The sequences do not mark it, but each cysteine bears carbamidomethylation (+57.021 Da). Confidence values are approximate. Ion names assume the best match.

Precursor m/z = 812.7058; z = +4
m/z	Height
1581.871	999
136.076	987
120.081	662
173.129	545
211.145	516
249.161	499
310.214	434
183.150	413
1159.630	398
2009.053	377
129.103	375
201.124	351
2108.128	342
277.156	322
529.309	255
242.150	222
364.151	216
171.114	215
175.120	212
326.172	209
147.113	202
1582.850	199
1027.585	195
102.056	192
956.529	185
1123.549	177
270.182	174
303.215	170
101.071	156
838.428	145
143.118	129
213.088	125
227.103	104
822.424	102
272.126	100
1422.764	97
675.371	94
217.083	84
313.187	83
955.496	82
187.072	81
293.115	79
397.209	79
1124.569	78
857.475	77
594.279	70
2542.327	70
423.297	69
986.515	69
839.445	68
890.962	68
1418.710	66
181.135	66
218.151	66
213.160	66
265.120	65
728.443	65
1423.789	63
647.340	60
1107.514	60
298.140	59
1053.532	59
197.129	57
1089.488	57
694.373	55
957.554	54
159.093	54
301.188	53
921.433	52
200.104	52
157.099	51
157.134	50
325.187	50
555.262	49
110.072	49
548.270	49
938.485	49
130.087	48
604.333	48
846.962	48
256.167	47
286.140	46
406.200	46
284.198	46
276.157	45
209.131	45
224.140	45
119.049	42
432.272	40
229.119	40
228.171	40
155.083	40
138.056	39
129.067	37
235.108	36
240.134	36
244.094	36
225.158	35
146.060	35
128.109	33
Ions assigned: 175.120 (y(1)), 303.215 (y(2)), 529.309 (y(4)), 728.443 (y(6)), 857.475 (y(7)), 1581.871 (y(14)), 955.496 (y(17)++), 2009.053 (y(18)), 2108.128 (y(19)), 1159.630 (y(21)++), 277.156 (b(2)), 406.200 (b(3)), 548.270 (b(5)), 647.340 (b(6)), 1027.585 (b(10)), 846.962 (y(15)-NH3++), 249.161 (a(2)), 242.150 (int AAV), 270.182 (int VAV), 272.126 (int EAA), 284.198 (int AVL), 298.140 (int PEA), 310.214 (int VLP), 313.187 (int AAVA), 364.151 (int YEA), 423.297 (int VLPI), 101.071 (Imm-Q), 102.056 (Imm-E), 136.076 (Imm-Y)
Best hit: LYEAAVAVLPIVVEAQPEAEKAVEAKPEKR (0.99)
Modifications: none
Elemental formula: C147H243N37O45
Theoretical neutral mass: 3246.7864 Da
Mass error: +2.4 ppm
Bonds covered: 15 of 29
Protein match: Large ribosomal subunit protein bL9 (rplI, A0AA87NP64)
Position in protein: 133-162
Stretches of unproven order: L1-Y2, A7-L9, E14-Q16, P17-V23, A25-K26, P27-E28

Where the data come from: Experimental condition: organism: Treponema sp. T19; material: cell pellet. Protein digestion was performed with trypsin. The spectra were recorded on Q Exactive.